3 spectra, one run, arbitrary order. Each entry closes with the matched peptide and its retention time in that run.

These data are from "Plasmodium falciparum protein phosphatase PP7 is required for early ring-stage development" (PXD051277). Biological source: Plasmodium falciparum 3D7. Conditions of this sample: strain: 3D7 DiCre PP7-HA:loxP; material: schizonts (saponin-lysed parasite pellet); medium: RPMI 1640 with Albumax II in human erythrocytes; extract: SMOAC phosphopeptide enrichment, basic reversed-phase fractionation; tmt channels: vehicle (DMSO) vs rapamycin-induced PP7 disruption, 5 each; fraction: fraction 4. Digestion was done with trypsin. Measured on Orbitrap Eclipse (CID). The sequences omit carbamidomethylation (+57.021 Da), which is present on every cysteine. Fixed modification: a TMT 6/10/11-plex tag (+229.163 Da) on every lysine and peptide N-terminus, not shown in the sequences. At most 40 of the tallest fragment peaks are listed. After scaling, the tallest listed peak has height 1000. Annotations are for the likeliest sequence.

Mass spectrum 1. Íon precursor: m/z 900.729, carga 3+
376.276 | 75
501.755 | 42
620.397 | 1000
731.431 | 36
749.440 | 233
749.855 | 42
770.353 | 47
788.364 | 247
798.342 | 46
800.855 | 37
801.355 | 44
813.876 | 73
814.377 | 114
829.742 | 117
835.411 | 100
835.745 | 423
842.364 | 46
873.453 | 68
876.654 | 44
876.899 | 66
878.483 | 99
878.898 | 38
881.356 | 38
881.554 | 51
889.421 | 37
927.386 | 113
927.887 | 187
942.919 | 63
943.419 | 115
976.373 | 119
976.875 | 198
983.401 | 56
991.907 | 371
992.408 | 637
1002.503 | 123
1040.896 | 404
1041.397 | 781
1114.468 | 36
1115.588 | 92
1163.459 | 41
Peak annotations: 376.276 is y1 | 620.397 is y3 | 749.440 is y4 | 878.483 is y5 | 889.421 is b5 | 1002.503 is b6 | 501.755 is b6^2+ | 1115.588 is b7 | 976.373 is b13^2+ | 1040.896 is b14^2+ | 731.431 is y4-18 | 800.855 is y11-98^2+ | 798.342 is b11-98^2+ | 927.386 is b13-98^2+ | 991.907 is b14-98^2+ | 801.355 is y11-98^2+ isotope | 927.887 is b13-98^2+ isotope | 976.875 is b13^2+ isotope | 992.408 is b14-98^2+ isotope | 1041.397 is b14^2+ isotope
Peptide: HMYNNILS(+79.97)DDT(+79.97)EEEPFK
Probability correct: 0.99
Also possible: -
RT (min): 117.2

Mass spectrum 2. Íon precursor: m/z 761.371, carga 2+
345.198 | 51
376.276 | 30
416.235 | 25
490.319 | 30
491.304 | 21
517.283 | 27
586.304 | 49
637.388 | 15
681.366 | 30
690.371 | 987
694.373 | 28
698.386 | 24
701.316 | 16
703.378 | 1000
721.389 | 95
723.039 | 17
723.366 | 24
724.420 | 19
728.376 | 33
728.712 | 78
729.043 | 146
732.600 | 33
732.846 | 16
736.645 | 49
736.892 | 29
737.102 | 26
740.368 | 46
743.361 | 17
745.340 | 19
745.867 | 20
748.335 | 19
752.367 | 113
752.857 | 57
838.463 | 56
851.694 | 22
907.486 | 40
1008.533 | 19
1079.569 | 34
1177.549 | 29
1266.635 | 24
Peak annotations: 376.276 is y1 | 490.319 is y2 | 637.388 is y3 | 724.420 is y4 | 838.463 is y5 | 1177.549 is y8 | 345.198 is b1 | 416.235 is b2 | 517.283 is b3 | 907.486 is y6-98 | 1008.533 is y7-98 | 1079.569 is y8-98 | 586.304 is b4-98 | 752.367 is parent-18^2+ | 752.857 is parent-17^2+
Peptide: DATS(+79.97)NSFNK
Probability correct: 0.99
Also possible: -
RT (min): 49.3

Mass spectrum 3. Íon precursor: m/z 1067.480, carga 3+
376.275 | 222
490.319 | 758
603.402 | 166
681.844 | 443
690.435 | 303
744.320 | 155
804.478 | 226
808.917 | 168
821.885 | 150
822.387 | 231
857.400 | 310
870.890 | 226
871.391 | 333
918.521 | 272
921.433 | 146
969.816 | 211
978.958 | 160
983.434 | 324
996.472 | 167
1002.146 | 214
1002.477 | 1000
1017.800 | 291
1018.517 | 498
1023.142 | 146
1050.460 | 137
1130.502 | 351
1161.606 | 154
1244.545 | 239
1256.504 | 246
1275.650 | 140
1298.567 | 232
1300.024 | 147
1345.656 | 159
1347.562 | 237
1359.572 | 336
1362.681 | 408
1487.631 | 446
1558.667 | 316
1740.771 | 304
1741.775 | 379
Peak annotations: 376.275 is y1 | 490.319 is y2 | 603.402 is y3 | 690.435 is y4 | 804.478 is y5 | 918.521 is y6 | 1161.606 is y8 | 1275.650 is y9 | 1362.681 is y10 | 681.844 is y10^2+ | 821.885 is y12^2+ | 857.400 is y13^2+ | 921.433 is y15^2+ | 983.434 is b6 | 1130.502 is b7 | 1244.545 is b8 | 1359.572 is b9 | 1487.631 is b11 | 1558.667 is b12 | 1345.656 is y10-17 | 1740.771 is b14-98 | 822.387 is y12^2+ isotope | 1741.775 is b14-98 isotope
Peptide: NETM(+15.99)DFFNDGAAS(+79.97)ISNDQNNSINK
Probability correct: 0.98
Also possible: -
RT (min): 100.0